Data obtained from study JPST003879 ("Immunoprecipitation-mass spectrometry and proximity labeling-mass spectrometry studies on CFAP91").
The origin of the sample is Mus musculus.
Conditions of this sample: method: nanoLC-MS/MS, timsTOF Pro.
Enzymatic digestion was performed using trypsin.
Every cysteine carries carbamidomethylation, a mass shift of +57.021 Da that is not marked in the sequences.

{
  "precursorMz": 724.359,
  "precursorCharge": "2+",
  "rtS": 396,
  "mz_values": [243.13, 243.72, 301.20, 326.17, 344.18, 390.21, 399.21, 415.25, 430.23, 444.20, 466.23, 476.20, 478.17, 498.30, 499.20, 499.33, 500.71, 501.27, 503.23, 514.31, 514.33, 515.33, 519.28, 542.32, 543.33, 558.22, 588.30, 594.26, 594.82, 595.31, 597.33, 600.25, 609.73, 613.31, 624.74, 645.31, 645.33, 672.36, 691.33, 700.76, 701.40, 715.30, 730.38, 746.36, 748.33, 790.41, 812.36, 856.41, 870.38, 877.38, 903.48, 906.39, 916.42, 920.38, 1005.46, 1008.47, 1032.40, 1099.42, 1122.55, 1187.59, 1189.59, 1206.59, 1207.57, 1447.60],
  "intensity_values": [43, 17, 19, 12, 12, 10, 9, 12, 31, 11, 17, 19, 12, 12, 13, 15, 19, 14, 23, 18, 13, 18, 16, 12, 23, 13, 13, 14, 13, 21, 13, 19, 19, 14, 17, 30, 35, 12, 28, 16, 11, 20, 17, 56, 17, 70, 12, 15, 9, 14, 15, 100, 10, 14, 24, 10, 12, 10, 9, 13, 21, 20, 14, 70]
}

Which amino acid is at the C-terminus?
Lysine (K).

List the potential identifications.
LETVVCTGSAPADK
Est. probability: 99%
Runners-up: -

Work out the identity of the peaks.
b2 243.13; b3-H2O 326.17; b3 344.18; y4 430.23; y5 501.27; y10++ 503.23; b5 542.32; y6 588.30; y7 645.33; y8 746.36; y9 906.39; y10 1005.46; y12-H2O 1187.59

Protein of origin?
Folliculin-interacting protein 1 (Fnip1, Q68FD7), residues 678 to 691.

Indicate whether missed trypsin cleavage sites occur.
No missed sites.

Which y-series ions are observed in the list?
y4, y5, y6, y7, y8, y9 and y10.

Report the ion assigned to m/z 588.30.
The signal at m/z 588.30 is annotated y6: the last 6 residues (SAPADK), charge 1+.